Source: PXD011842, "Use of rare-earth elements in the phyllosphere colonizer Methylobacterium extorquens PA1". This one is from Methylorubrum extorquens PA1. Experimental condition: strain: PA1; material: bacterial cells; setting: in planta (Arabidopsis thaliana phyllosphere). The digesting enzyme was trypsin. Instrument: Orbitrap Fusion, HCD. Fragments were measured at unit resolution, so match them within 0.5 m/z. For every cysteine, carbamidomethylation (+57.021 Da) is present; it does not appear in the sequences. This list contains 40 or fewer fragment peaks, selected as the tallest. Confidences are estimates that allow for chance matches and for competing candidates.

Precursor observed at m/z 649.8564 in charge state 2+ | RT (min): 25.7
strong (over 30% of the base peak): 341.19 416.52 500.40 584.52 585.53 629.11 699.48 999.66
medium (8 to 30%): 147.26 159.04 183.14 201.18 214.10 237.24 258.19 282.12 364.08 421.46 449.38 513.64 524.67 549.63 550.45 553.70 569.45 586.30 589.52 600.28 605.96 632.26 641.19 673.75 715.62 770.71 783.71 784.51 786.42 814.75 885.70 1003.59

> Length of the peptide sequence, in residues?
A total of 12 residues.

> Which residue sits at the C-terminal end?
K, lysine.

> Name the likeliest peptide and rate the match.
VTVNADDPALRK
Confidence: secure, 99%

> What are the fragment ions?
| m/z | ion |
|---|---|
| 147.26 | y1 |
| 183.14 | b2-H2O |
| 201.18 | b2 |
| 282.12 | b3-H2O |
| 416.52 | y3 |
| 500.40 | y9++ |
| 584.52 | y5 |
| 600.28 | b6 |
| 641.19 | p-H2O++ |
| 699.48 | y6 |
| 715.62 | b7 |
| 784.51 | a8 |
| 814.75 | y7 |
| 885.70 | y8 |
| 999.66 | y9 |

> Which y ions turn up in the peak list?
y1, y3, y5, y6, y7, y8 and y9.

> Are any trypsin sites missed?
Number missed: 1, directly after R11.

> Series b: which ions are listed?
b2, b6 and b7.

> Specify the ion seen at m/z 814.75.
mz=814.75; ion=y7; description=the last 7 residues (DDPALRK), charge 1+